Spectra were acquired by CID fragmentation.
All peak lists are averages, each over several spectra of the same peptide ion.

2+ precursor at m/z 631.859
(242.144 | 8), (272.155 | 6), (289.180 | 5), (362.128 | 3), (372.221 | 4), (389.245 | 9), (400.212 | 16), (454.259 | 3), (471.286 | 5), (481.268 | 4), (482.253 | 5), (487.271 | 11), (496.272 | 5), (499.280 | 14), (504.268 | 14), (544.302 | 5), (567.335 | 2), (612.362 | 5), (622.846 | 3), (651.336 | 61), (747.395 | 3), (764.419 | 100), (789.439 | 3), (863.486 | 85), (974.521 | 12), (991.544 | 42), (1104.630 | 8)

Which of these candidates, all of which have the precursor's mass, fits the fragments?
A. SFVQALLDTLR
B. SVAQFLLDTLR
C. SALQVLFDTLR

C, that is, SALQVLFDTLR. Count the b and y ions that match: 2 for A, 2 for B and 12 for C.

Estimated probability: 99%
Ions assigned:
  242.144 int. LQ
  272.155 b3
  372.221 y3-NH3
  389.245 y3
  400.212 b4
  471.286 a5
  481.268 b5-H2O
  482.253 b5-NH3
  487.271 y8-H2O++
  496.272 y8++
  499.280 b5
  504.268 y4
  544.302 y9-NH3++
  612.362 b6
  622.846 precursor-H2O++
  651.336 y5
  747.395 y6-NH3
  764.419 y6
  863.486 y7
  974.521 y8-NH3
  991.544 y8
  1104.630 y9